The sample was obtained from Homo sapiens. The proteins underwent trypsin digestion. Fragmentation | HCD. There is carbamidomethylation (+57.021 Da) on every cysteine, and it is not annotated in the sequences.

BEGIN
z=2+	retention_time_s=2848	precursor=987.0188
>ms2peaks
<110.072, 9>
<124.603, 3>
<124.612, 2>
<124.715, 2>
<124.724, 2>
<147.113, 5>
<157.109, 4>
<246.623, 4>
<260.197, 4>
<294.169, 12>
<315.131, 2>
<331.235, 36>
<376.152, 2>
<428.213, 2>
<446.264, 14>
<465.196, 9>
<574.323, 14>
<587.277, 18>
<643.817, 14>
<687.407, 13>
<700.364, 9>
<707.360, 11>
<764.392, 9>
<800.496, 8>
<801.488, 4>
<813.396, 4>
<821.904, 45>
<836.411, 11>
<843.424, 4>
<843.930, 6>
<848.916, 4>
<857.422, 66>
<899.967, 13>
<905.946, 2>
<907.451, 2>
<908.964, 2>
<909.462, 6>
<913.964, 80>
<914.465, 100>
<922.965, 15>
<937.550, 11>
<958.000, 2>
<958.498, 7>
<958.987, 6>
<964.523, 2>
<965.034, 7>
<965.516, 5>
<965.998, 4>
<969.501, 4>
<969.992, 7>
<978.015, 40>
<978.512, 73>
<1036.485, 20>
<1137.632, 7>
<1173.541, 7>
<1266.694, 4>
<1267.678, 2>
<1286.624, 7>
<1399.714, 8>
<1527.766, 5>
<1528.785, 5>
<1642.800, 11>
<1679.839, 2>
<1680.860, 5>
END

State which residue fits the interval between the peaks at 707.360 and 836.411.
Difference 129.051, in line with glutamate (E) (residue mass 129.043).

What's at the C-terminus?
K, lysine.

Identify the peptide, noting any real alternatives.
RHGNLEEAEHLLQDAIK
P(correct): 99%

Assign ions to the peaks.
| m/z | ion |
|---|---|
| 110.07 | imm(H) |
| 147.11 | y1 |
| 260.20 | y2 |
| 294.17 | b2 |
| 315.13 | int. QDA |
| 331.24 | y3 |
| 428.21 | int. LQDA |
| 446.26 | y4 |
| 574.32 | y5 |
| 587.28 | b10++ |
| 643.82 | b11++ |
| 687.41 | y6 |
| 700.36 | b12++ |
| 707.36 | b6 |
| 764.39 | b13++ |
| 800.50 | y7 |
| 813.40 | b14-NH3++ |
| 821.90 | b14++ |
| 836.41 | b7 |
| 848.92 | b15-NH3++ |
| 857.42 | b15++ |
| 899.97 | y16-H2O++ |
| 907.45 | b8 |
| 908.96 | y16++ |
| 913.96 | b16++ |
| 914.47 | b16++ M+1 |
| 937.55 | y8 |
| 978.02 | p-H2O++ |
| 978.51 | p-NH3++ |
| 1036.49 | b9 |
| 1137.63 | y10 |
| 1173.54 | b10 |
| 1286.62 | b11 |
| 1399.71 | b12 |
| 1527.77 | b13 |
| 1642.80 | b14 |